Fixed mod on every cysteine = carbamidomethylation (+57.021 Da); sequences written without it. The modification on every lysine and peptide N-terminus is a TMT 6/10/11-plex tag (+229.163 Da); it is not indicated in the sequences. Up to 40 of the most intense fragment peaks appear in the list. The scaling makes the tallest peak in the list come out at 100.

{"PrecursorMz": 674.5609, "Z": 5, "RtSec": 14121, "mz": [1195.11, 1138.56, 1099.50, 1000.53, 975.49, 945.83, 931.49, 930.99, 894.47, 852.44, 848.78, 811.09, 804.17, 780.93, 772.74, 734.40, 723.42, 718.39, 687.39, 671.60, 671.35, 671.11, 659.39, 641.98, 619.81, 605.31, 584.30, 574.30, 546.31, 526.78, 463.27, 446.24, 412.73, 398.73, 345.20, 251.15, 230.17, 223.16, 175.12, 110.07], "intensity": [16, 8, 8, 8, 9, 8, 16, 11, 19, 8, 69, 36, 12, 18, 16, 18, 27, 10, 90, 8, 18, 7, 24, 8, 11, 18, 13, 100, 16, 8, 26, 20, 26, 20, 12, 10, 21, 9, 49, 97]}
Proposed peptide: DTQLHLDDALRGQDDLKEQLAMVER isolated at M+1 (probable)
Monoisotopic mass: 3366.7607 Da | Backbone bonds with an ion: 16 of 24 | Source protein: Myosin-4 (Myh4, Q5SX39) | Precursor neutral mass: 3367.768 Da (M+1 peak) | Residues the ladder does not order: L10-R11, G12-D14, L16-K17, E18-Q19, A21-E24
Peak identities: 110.07 immonium H; 175.12 y1; 223.16 int(LH-CO); 230.17 tag ion; 251.15 int(LH); 345.20 b1; 412.73 b5²⁺; 446.24 b2; 526.78 b7²⁺; 546.31 a3; 574.30 b3; 584.30 b8²⁺; 605.31 y5; 619.81 b9²⁺; 659.39 a4; 687.39 b4; 718.39 y6; 723.42 y10²⁺; 734.40 y17³⁺; 772.74 y18³⁺; 780.93 y11²⁺; 811.09 y19³⁺; 848.78 y20³⁺; 894.47 y21³⁺; 930.99 y14²⁺; 931.49 y14²⁺ M+1; 975.49 y8; 1000.53 y15-NH3²⁺

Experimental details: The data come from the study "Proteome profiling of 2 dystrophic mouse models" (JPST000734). This one is from Mus musculus. Digestion: trypsin. Run on Q Exactive, fragmented with HCD.